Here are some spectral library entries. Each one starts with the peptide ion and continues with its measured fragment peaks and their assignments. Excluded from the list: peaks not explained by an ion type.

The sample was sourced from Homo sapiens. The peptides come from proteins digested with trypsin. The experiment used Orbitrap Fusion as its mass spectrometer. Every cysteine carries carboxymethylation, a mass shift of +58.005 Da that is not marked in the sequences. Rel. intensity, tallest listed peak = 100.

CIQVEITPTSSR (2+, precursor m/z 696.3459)
* 175.120, int 30 "y1"
* 247.113, int 48 "a2"
* 403.167, int 25 "b3"
* 547.294, int 37 "y5"
* 648.336, int 49 "y6"
* 761.419, int 38 "y7"
* 890.466, int 100 "y8"
* 989.529, int 48 "y9"
Posterior probability: 99%

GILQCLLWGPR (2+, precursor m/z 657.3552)
* 143.118, int 22 "a2"
* 171.113, int 30 "b2"
* 175.119, int 38 "y1"
* 329.193, int 39 "y3"
* 515.273, int 30 "y4"
* 628.361, int 27 "y5"
* 741.447, int 39 "y6"
* 902.463, int 100 "y7"
Posterior probability: 99%